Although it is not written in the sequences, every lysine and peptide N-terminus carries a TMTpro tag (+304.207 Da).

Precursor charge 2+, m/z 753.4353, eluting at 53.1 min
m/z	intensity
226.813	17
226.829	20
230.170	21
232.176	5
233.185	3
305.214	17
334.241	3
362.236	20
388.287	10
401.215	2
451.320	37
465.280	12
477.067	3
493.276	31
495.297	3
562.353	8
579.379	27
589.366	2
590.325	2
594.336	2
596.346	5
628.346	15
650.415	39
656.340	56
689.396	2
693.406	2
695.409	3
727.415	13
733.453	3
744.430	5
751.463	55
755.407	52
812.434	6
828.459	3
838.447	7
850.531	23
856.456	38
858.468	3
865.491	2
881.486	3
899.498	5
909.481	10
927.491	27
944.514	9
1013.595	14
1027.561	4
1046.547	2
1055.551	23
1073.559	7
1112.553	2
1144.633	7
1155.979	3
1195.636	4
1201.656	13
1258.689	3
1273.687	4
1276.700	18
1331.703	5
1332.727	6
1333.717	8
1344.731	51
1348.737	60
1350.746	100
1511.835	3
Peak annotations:
451.320: y1
579.379: y2
650.415: y3
751.463: y4
850.531: y5
1013.595: y6
1144.633: y7
362.236: b1
493.276: b2
656.340: b3
755.407: b4
856.456: b5
927.491: b6
1055.551: b7
562.353: y2-17
733.453: y4-18
838.447: b5-18
909.481: b6-18
334.241: a1
465.280: a2
628.346: a3
727.415: a4
828.459: a5
899.498: a6
1027.561: a7
744.430: parent-18^2+
305.214: cleaved tag
Best candidate: GMYVTAQK
Conf.: firm
Precursor mass error: -0.6 ppm; Share of listed intensity explained: 57%; Bonds covered: 7 of 7

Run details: Proteins were digested with trypsin. Note that the instrument was Orbitrap Fusion Lumos.